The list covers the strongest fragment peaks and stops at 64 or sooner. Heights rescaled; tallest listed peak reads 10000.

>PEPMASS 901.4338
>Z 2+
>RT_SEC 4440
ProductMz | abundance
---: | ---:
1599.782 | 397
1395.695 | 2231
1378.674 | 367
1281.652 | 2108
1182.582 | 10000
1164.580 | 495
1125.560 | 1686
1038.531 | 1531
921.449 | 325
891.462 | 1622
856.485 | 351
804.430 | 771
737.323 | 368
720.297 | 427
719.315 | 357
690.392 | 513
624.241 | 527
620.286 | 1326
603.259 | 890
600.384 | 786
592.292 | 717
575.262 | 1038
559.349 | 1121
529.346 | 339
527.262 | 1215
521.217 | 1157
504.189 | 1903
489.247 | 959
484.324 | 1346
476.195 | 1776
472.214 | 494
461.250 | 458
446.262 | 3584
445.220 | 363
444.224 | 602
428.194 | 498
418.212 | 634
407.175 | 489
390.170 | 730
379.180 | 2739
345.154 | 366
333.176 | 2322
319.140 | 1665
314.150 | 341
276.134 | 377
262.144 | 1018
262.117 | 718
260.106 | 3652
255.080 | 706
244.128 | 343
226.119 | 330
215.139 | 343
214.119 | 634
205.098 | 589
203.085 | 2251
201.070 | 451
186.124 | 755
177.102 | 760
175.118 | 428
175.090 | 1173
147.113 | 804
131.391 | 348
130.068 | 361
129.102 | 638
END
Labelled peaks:
147.113,y(1) +K
333.176,y(3) +AD
446.262,y(4) +L
559.349,y(5) +I
690.392,y(6) +M
804.430,y(7) +N
891.462,y(8) +S
1038.531,y(9) +F
1125.560,y(10) +S
1182.582,y(11) +G
1281.652,y(12) +V
1395.695,y(13) +N
1599.782,y(15) +GF
203.085,b(2) +MA
260.106,b(3) +G
407.175,b(4) +F
521.217,b(5) +N
620.286,b(6) +V
129.102,y(1)-H2O
244.128,y(2)-H2O
1164.580,y(11)-H2O
1378.674,y(13)-NH3
504.189,b(5)-NH3
603.259,b(6)-NH3
175.090,a(2)
379.180,a(4)
592.292,a(6)
177.102,internal GF-CO
186.124,internal NV-CO
205.098,internal GF
214.119,internal NV
262.117,internal FN
276.134,internal AGF
319.140,internal GFN
418.212,internal GFNV
Matches:
- MAGFNVGSFSNMILADK (near certain, 99%)
Mods: none
Elemental formula: C79H124N20O24S2
Calculated mass: 1800.8539 Da
Precursor mass error: -0.5 ppm
Explained intensity: 75%
Bonds covered: 14 of 16
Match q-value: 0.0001
From protein: Uncharacterized protein (PSYICH_LOCUS4384, A0A9P0CR35)
Residues: 1409-1425
Organism: Psylliodes chrysocephalus
Precursor neutral mass: 1800.853 Da

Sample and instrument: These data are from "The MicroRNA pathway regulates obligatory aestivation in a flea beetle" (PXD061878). The material is from Psylliodes chrysocephalus. Recorded for this sample: material: whole body, adult females (pool of 4). Digestion enzyme: trypsin. MS2 spectra: HCD, acquired on Q Exactive.